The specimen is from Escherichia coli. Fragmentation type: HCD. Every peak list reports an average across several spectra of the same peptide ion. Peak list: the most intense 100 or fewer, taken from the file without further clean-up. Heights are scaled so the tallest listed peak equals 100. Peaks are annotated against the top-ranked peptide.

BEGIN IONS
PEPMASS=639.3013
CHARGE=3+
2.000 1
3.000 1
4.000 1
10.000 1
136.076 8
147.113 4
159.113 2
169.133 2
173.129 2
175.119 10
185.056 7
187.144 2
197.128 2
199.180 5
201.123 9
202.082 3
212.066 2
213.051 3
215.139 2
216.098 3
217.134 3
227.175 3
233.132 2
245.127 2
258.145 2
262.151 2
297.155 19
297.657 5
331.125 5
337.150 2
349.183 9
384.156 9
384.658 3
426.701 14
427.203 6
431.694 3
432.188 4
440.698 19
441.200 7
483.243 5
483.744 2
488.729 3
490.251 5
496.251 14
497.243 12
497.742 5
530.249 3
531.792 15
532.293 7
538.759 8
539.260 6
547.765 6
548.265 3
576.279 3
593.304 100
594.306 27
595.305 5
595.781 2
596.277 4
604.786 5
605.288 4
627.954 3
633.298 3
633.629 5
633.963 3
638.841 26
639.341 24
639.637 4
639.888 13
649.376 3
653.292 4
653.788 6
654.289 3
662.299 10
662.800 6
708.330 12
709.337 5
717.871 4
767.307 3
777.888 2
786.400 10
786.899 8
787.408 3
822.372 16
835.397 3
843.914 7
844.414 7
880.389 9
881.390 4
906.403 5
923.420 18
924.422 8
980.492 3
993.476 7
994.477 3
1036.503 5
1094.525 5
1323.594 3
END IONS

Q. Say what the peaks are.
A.
y1 +R 175.12
y2 +S 262.15
y3 +S 349.18
y4 +F 496.25
y5 +P 593.30
y5++ 297.16
y6 +D 708.33
y7 +N 822.37
y8 +T 923.42
y9 +L 1036.50
y12++ +REL 717.87
y13++ +H 786.40
y14++ +N(deam) 843.91
b6 767.31
b6++ 384.16
b7 +L 880.39
b7++ 440.70
b8 +L 993.48
b8++ 497.24
b9 +T 1094.53
b9++ 547.77
b10++ +N 604.79
b11 +D 1323.59
b11++ 662.30
y2-NH3 245.13
y5-NH3 576.28
y8-NH3 906.40
y13-NH3++ 777.89
y14-NH3++ 835.40
b2-H2O 212.07
b2-NH3 213.05
b7-H2O++ 431.69
b7-NH3++ 432.19
b8-NH3++ 488.73
b9-H2O++ 538.76
b10-H2O++ 595.78
b10-NH3++ 596.28
b11-H2O++ 653.29
b11-NH3++ 653.79
a2 202.08
p-H2O+++ 633.30
p-NH3+++ 633.63
int. LT-CO 187.14
int. LT-H2O 197.13
int. LL-CO 199.18
int. LT 215.14
int. TN 216.10
int. LL 227.18
int. TND 331.13
y5++ M+1 297.66
b6++ M+1 384.66
b7++ M+1 441.20
b8++ M+1 497.74
b9-H2O++ M+1 539.26
b9++ M+1 548.27
y5 M+1 594.31
y5 M+2 595.31
b10++ M+1 605.29
p-NH3+++ M+1 633.96
b11-NH3++ M+1 654.29
b11++ M+1 662.80
y6 M+1 709.34
y13++ M+1 786.90
y13++ M+2 787.41
y14++ M+1 844.41
b7 M+1 881.39
y8 M+1 924.42
b8 M+1 994.48

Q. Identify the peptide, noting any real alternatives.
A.
1) DNN(deam)HRELLTNDPFSSR [95%]
2) DN(deam)NHRELLTNDPFSSR [5%]
Too few site-determining ions to place the modification firmly.

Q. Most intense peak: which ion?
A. The signal at m/z 593.304 is annotated y5: the last 5 residues (PFSSR), charge 1+.

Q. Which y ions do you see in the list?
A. y1, y2, y3, y4, y5, y6, y7, y8, y9, y12, y13 and y14.